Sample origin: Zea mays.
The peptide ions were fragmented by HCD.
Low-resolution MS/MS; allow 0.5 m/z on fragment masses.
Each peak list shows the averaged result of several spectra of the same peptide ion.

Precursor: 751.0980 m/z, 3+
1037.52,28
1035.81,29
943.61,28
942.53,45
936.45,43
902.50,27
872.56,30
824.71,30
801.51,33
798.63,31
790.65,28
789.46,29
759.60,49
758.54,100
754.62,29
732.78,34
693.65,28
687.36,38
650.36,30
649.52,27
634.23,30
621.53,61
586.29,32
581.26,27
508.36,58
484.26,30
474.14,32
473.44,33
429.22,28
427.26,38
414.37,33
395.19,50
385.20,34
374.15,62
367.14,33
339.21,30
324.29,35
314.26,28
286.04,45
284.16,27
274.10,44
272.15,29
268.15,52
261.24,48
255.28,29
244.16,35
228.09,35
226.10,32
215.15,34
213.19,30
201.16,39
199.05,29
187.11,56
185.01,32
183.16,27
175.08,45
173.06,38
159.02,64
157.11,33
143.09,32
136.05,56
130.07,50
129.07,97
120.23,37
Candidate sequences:
1) APLLIIAEDVSGEALATLVIN[+0.9840]K (confidence 0.90)
Mods: deamidation on N21
Chemical formula: C102H175N23O33
Calculated monoisotopic mass: 2250.2723 Da
Share of listed intensity explained: 20%
Stretches of unproven order: A1-L4, A7-D9, S11-A14, L15-L18, V19-K22
Fragment annotation:
y(1)-H2O: 129.07
y(2)-H2O: 244.16
b(4): 395.19
y(4): 474.14
b(5): 508.36
b(12)-H2O++: 581.26
b(6): 621.53
y(13)-H2O++: 649.52
y(8): 872.56
b(9): 936.45
b(10): 1035.81